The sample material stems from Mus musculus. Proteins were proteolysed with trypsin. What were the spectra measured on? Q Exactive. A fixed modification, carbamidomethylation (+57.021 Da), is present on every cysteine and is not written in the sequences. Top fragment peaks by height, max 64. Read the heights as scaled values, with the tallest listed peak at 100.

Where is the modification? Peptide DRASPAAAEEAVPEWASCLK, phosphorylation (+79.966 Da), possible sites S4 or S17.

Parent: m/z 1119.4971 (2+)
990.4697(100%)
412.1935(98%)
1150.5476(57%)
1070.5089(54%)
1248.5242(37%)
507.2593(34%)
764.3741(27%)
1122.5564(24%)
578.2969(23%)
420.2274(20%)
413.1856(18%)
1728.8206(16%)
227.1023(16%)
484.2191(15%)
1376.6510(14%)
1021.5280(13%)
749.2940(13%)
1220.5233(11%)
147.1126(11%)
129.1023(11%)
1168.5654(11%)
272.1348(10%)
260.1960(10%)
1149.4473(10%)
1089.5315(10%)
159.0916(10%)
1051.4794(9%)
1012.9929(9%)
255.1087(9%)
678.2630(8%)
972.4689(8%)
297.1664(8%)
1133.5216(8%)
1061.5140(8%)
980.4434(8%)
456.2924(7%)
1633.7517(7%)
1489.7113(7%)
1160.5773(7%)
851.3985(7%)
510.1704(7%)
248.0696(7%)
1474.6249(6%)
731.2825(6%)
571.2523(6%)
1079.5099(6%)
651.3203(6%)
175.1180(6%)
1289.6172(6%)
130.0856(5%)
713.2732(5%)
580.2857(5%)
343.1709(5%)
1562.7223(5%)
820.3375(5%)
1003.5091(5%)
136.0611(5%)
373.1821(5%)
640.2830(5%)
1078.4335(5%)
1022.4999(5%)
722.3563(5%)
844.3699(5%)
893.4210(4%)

Fits S4, not S17: y4 at 507.2593, y8 at 990.4697 and b12 at 1248.5242. S4 bears the modification, and the peptide is DRAS[+79.9663]PAAAEEAVPEWASCLK.

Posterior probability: 99%
Peak labels:
y1: 147.1126
y2: 260.1960
y3: 420.2274
y4: 507.2593
y5: 578.2969
y6: 764.3741
y7: 893.4210
y8: 990.4697
y9: 1089.5315
y10: 1160.5773
y11: 1289.6172
y13: 1489.7113
y16: 1728.8206
b2: 272.1348
b3: 343.1709
b4: 510.1704
b6: 678.2630
b7: 749.2940
b8: 820.3375
b10: 1078.4335
b11: 1149.4473
b12: 1248.5242
b14: 1474.6249
y1-H2O: 129.1023
y1-NH3: 130.0856
y8-H2O: 972.4689
y19-H3PO4(2+): 1012.9929
b2-NH3: 255.1087
b4-H3PO4: 412.1935
b6-H3PO4: 580.2857
b7-H3PO4: 651.3203
b7-H2O: 731.2825
b8-H3PO4: 722.3563
b9-H3PO4: 851.3985
b10-H3PO4: 980.4434
b11-H3PO4: 1051.4794
b12-H3PO4: 1150.5476
b14-H3PO4: 1376.6510
b15-H3PO4: 1562.7223
b16-H3PO4: 1633.7517
a12: 1220.5233
precursor-H3PO4(2+): 1070.5089
internal-PE: 227.1023
internal-SC: 248.0696
internal-PEWA: 484.2191
internal-PEWAS: 571.2523
W immonium: 159.0916